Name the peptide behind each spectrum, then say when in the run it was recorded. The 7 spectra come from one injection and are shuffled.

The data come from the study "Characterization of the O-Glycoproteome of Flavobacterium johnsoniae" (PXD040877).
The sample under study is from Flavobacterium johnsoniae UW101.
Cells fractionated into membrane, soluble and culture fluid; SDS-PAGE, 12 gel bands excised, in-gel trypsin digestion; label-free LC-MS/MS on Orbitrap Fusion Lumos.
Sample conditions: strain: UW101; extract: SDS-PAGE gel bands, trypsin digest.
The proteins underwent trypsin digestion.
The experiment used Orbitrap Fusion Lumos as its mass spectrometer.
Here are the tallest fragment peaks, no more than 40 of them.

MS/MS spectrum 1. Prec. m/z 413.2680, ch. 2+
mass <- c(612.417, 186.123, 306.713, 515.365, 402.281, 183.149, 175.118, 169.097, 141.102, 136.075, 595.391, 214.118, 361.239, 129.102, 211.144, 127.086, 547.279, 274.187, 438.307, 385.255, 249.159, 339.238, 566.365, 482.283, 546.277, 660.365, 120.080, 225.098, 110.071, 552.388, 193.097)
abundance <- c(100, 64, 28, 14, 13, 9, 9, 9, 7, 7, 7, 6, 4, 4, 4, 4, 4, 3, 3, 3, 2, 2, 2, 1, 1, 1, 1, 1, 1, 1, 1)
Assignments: 175.118 y1 | 274.187 y2 | 402.281 y3 | 515.365 y4 | 612.417 y5 | 306.713 y5++ | 214.118 b2 | 385.255 y3-NH3 | 595.391 y5-NH3 | 186.123 a2 | 183.149 int. PL-CO | 211.144 int. PL | 339.238 int. PLK | 438.307 int. VPLK
What it could be:
#1 NVPLKVR: 99%
Elution time: 22.9 minutes

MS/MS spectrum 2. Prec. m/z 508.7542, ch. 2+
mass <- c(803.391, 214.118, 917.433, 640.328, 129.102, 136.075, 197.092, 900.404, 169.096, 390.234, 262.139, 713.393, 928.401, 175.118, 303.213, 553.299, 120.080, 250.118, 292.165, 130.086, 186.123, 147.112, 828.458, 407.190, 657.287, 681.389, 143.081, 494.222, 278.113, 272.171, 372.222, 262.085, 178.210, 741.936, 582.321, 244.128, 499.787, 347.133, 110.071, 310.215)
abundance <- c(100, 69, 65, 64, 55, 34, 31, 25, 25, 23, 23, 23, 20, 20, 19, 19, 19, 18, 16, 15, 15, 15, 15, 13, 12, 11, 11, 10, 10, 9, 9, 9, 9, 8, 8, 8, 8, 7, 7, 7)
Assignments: 147.112 y1 | 262.139 y2 | 390.234 y3 | 553.299 y4 | 640.328 y5 | 803.391 y6 | 917.433 y7 | 214.118 b2 | 129.102 y1-H2O | 130.086 y1-NH3 | 244.128 y2-H2O | 372.222 y3-H2O | 900.404 y7-NH3 | 197.092 b2-NH3 | 186.123 a2 | 250.118 int. NY-CO | 278.113 int. NY | 292.165 int. YK | 407.190 int. YKD | 494.222 int. SYKD | 136.075 imm(Y)
What it could be:
#1 VNYSYKDK: 99%
Elution time: 20.2 minutes

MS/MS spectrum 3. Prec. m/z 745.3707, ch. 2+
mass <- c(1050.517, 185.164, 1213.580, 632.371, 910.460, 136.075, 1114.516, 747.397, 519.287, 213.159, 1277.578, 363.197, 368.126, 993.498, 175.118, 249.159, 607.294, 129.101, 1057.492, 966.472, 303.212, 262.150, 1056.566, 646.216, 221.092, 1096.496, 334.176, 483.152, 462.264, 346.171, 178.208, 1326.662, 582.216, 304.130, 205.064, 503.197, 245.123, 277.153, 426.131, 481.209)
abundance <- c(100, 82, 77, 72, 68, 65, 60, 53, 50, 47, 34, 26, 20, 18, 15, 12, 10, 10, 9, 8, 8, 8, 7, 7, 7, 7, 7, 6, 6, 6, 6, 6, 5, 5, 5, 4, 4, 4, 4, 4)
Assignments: 175.118 y1 | 262.150 y2 | 363.197 y3 | 462.264 y4 | 519.287 y5 | 632.371 y6 | 747.397 y7 | 910.460 y8 | 1057.492 y9 | 1114.516 y10 | 1277.578 y11 | 213.159 b2 | 245.123 y2-NH3 | 346.171 y3-NH3 | 993.498 y9-CH4SO | 1050.517 y10-CH4SO | 1096.496 y10-H2O | 1213.580 y11-CH4SO | 1326.662 y12-CH4SO | 185.164 a2 | 205.064 int. GM[Oxidation] | 221.092 int. YG | 249.159 int. LY-CO | 277.153 int. LY | 334.176 int. LYG | 368.126 int. YGM[Oxidation] | 426.131 int. M[Oxidation]YD | 481.209 int. LYGM[Oxidation] | 483.152 int. GM[Oxidation]YD | 136.075 imm(Y)
What it could be:
#1 VLYGM[Oxidation]YDLGVTSR: 99%
Elution time: 38.1 minutes

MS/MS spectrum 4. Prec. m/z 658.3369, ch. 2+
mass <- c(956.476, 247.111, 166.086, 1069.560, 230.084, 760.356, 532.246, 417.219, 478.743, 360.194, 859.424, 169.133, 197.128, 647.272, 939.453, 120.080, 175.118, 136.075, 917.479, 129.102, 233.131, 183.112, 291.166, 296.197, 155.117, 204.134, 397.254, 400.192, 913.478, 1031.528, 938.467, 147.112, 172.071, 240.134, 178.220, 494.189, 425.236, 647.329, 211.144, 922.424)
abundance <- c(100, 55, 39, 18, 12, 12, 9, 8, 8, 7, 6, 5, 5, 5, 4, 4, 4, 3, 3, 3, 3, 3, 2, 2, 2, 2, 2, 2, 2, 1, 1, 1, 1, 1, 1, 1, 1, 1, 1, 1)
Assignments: 175.118 y1 | 417.219 y3 | 532.246 y4 | 647.272 y5 | 760.356 y6 | 859.424 y7 | 956.476 y8 | 478.743 y8++ | 1069.560 y9 | 247.111 b2 | 360.194 b3 | 400.192 y3-NH3 | 938.467 y8-H2O | 939.453 y8-NH3 | 183.112 b2-CH4SO | 296.197 b3-CH4SO | 169.133 int. PV-CO | 197.128 int. PV | 211.144 int. IP | 425.236 int. PVLD
What it could be:
#1 VM[Oxidation]IPVLDDNQR: 99%
Elution time: 37.8 minutes

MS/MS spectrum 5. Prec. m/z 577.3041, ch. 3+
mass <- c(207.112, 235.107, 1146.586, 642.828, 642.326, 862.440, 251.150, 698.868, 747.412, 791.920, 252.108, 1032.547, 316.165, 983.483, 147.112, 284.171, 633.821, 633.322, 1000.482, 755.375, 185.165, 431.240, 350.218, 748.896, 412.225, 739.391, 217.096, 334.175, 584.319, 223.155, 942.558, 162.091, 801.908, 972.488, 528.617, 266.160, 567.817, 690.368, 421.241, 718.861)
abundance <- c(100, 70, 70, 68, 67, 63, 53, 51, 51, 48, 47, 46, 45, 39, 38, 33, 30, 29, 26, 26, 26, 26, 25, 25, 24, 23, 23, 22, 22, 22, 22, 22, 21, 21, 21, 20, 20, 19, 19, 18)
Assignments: 147.112 y1 | 284.171 y2 | 431.240 y3 | 747.412 y6 | 862.440 y7 | 1032.547 y9 | 1146.586 y10 | 642.326 y11++ | 698.868 y12++ | 791.920 y14++ | 235.107 b2 | 334.175 b3 | 584.319 b5 | 755.375 b7 | 983.483 b9 | 266.160 y2-H2O | 633.322 y11-H2O++ | 739.391 y13-H2O++ | 217.096 b2-H2O | 316.165 b3-H2O | 207.112 a2 | 223.155 int. LH-CO | 251.150 int. LH | 252.108 int. HN | 350.218 int. VLH | 633.821 y11-H2O++ isotope | 642.828 y11++ isotope
What it could be:
#1 FSVLHNGIDTSKFHK: 99%
Elution time: 28.9 minutes

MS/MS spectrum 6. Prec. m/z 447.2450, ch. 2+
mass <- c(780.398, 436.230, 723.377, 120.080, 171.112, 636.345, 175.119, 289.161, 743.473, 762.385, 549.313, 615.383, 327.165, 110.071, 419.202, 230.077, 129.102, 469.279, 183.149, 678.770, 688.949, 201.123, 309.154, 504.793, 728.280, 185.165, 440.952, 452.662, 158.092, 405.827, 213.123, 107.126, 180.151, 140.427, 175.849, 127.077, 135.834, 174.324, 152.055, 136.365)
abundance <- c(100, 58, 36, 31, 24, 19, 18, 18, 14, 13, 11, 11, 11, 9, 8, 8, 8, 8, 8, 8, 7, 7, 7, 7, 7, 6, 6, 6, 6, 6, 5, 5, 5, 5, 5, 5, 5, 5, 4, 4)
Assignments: 175.119 y1 | 289.161 y3 | 436.230 y4 | 549.313 y5 | 636.345 y6 | 723.377 y7 | 780.398 y8 | 171.112 b2 | 158.092 y1-NH3 | 419.202 y4-NH3 | 762.385 y8-H2O | 327.165 b4-H2O | 201.123 int. SI | 120.080 imm(F)
What it could be:
#1 IGSSIFGGR: 99%
Elution time: 31.9 minutes

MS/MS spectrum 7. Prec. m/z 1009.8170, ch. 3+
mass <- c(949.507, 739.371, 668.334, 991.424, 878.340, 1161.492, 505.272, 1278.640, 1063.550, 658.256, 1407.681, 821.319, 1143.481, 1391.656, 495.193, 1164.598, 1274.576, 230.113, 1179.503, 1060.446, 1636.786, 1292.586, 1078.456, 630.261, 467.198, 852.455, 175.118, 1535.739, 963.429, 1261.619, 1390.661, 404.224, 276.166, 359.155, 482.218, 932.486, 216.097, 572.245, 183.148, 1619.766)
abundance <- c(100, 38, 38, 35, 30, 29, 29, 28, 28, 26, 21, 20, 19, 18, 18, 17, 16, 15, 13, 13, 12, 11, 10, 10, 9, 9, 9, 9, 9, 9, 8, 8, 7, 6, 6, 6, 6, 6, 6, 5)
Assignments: 175.118 y1 | 276.166 y2 | 404.224 y3 | 505.272 y4 | 668.334 y5 | 739.371 y6 | 852.455 y7 | 949.507 y8 | 1063.550 y9 | 1164.598 y10 | 1278.640 y11 | 1407.681 y12 | 1535.739 y13 | 1636.786 y14 | 495.193 b5 | 658.256 b6 | 821.319 b7 | 878.340 b8 | 991.424 b9 | 1078.456 b10 | 1179.503 b11 | 1292.586 b12 | 1391.656 b13 | 932.486 y8-NH3 | 1261.619 y11-NH3 | 1390.661 y12-NH3 | 1619.766 y14-NH3 | 1060.446 b10-H2O | 1161.492 b11-H2O | 1274.576 b12-H2O | 467.198 a5 | 630.261 a6 | 963.429 a9 | 216.097 int. NT | 230.113 int. TQ | 359.155 int. TQE
What it could be:
#1 DANGHYYGISTIVTQENTNPLAYTQTR: 99%
Elution time: 44.0 minutes